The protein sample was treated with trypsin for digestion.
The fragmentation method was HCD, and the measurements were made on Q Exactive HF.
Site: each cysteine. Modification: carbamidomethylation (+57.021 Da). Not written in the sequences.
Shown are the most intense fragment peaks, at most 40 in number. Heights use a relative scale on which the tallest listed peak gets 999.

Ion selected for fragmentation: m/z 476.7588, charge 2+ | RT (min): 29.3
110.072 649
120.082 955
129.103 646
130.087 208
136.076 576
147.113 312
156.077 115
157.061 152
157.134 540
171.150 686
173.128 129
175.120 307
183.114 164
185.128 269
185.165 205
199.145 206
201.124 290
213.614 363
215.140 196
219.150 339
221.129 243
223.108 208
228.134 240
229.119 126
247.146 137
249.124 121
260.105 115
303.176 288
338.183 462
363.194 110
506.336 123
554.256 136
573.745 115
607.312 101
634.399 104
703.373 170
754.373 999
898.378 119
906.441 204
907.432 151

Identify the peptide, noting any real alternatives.
VVSLTDYR
Est. probability: 0.98

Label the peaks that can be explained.
175.120 (y1), 338.183 (y2), 554.256 (y4), 754.373 (y6), 199.145 (b2), 171.150 (a2), 136.076 (imm(Y))

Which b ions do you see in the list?
b2.

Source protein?
Nucleolar protein 56 (nop56, Q6DRE5), residues 272 to 279.